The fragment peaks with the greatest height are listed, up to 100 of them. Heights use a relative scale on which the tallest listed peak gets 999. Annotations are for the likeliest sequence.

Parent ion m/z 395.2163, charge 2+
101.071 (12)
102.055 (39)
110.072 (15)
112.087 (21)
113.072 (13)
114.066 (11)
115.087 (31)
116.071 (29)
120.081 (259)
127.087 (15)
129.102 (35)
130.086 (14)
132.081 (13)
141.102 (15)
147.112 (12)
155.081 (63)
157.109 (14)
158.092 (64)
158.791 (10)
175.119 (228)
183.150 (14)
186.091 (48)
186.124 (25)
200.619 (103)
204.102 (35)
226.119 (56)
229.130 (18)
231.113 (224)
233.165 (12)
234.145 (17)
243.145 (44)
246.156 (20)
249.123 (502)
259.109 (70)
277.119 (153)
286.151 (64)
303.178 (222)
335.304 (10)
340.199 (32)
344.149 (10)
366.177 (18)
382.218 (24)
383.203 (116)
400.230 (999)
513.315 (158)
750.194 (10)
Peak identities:
  175.119 y1 +R
  246.156 y2 +A
  303.178 y3 +G
  400.230 y4 +P
  200.619 y4++
  513.315 y5 +L
  277.119 b2 +EF
  157.109 y1-H2O
  158.092 y1-NH3
  229.130 y2-NH3
  286.151 y3-NH3
  382.218 y4-H2O
  383.203 y4-NH3
  259.109 b2-H2O
  102.055 a1
  249.123 a2
  127.087 int. PG-CO
  155.081 int. PG
  226.119 int. PGA
  112.087 immonium R-NH3
  120.081 immonium F
Putative peptide: EFLPGAR
Confidence in the match: confident, 99%
Close rivals: none
Mods: none
Monoisotopic mass: 788.4181 Da
Mass error: -0.1 ppm
Intensity explained: 82%
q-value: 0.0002

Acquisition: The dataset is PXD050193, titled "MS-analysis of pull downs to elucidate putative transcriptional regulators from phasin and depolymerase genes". Biological source: Cupriavidus necator H16. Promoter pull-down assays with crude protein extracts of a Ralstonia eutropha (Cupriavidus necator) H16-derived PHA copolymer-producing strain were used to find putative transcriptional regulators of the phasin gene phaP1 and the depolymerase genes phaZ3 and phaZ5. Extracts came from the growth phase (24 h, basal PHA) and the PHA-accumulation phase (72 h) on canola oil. Proteins were cut into peptides with trypsin. Spectra were acquired on Q Exactive HF. These are deconvoluted peaks, so an ion of higher charge, the precursor included, can appear at its 1+ m/z.